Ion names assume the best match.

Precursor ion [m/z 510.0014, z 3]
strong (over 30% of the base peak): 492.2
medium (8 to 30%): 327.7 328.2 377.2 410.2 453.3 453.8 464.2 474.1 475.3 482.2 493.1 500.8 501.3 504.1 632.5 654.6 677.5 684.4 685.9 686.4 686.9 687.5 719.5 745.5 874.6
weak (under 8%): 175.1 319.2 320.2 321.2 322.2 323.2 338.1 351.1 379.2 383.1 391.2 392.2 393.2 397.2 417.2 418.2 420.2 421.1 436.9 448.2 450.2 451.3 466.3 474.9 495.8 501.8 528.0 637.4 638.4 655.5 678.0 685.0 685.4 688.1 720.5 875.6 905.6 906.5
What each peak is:
175.1	y_1+ +R
654.6	y_5+
327.7	y_5++
392.2	y_6++ +E
632.5	b_3+ +(tmtpro)-ITL
745.5	b_4+ +L
874.6	b_5+ +E
677.5	b_9++
501.3	b_2-H2O+
504.1	precursor-H2O+++
655.5	y_5+ 13C
875.6	b_5+ 13C
First choice: (tmtpro)-ITLLEPLLRR, very strong
PTMs: a TMTpro tag on the N-terminus; Mass error: -0.6 ppm; Intensity explained: 21%; Backbone bonds with an ion: 4 of 9; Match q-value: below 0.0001; Species: Streptomyces formicae

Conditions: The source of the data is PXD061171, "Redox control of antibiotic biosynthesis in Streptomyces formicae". The sample derives from Streptomyces formicae. Experimental condition: material: whole-cell biomass; medium: SFM agar; time: 5 days growth. Peptides were generated by digestion with trypsin. Measured on Orbitrap Eclipse (CID). Fragment tolerance: 0.5 m/z.